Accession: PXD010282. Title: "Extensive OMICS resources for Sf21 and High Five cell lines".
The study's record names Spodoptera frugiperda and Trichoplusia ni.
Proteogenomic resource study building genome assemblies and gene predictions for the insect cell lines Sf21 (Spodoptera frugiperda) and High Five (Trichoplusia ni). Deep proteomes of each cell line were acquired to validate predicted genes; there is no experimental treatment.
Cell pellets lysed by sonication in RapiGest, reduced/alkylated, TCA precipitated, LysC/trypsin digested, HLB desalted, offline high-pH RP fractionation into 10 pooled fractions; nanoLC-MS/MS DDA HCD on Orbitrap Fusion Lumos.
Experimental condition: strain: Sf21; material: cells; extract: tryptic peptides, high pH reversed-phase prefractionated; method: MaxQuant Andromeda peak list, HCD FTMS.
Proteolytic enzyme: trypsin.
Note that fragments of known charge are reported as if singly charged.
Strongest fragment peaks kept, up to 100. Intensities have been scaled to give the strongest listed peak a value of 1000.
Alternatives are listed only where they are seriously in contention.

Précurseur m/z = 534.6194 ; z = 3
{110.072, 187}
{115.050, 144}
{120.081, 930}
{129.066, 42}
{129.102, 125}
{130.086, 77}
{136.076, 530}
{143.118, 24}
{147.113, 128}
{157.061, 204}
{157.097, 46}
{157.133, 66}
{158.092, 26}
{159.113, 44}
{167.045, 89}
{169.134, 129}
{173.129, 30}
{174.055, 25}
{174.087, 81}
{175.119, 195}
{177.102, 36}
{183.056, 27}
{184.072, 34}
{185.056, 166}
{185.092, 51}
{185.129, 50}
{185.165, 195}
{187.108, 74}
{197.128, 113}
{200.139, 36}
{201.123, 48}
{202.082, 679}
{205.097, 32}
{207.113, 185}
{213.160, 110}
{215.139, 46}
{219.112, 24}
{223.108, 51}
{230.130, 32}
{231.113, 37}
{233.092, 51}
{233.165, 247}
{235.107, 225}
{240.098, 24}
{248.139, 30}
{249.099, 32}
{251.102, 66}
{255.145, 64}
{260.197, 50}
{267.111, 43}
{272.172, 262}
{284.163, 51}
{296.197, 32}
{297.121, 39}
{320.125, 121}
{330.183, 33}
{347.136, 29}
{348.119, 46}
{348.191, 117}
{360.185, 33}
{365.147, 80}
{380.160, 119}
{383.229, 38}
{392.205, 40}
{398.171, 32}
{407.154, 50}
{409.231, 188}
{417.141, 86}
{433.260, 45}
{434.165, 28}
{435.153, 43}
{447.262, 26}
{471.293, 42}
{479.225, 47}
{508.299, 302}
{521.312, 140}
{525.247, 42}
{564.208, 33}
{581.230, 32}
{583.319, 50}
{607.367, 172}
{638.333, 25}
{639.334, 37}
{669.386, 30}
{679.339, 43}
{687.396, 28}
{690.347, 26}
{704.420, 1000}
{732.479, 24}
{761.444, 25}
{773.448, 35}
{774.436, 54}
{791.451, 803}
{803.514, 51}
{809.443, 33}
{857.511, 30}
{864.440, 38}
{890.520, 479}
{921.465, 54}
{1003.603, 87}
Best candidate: SNYSFIVSPVVHPR (prob. 99%)
Modified residues: none
Calculated mass: 1600.8362 Da
Error: +0.1 ppm
Matched intensity: 74%
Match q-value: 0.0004
Neutral mass: 1600.836 Da
What each peak is: 110.072: imm(H), 120.081: imm(F), 136.076: imm(Y), 157.097: int SP-CO, 158.092: y1-NH3, 159.113: int VS-CO, 169.134: int PV-CO, 174.087: a2, 175.119: y1, 184.072: b2-H2O, 185.056: b2-NH3, 185.092: int SP, 185.165: int IV-CO, 187.108: int VS, 197.128: int PV, 202.082: b2, 207.113: int SF-CO, 213.160: int IV, 223.108: int YS-CO, 233.092: int YS-H2O, 235.107: int SF, 251.102: int YS, 255.145: y2-NH3, 272.172: y2, 284.163: int VSP, 296.197: int PVV, 330.183: int SFI-H2O, 347.136: b3-H2O, 348.119: b3-NH3, 348.191: int SFI, 365.147: b3, 380.160: int YSF-H2O, 383.229: int VSPV, 392.205: y3-NH3, 398.171: int YSF, 409.231: y3, 434.165: b4-H2O, 435.153: b4-NH3, 447.262: int SFIV, 508.299: y4, 581.230: b5-H2O, 607.367: y5, 687.396: y6-NH3, 704.420: y6, 773.448: y7-H2O, 791.451: y7, 890.520: y8, 1003.603: y9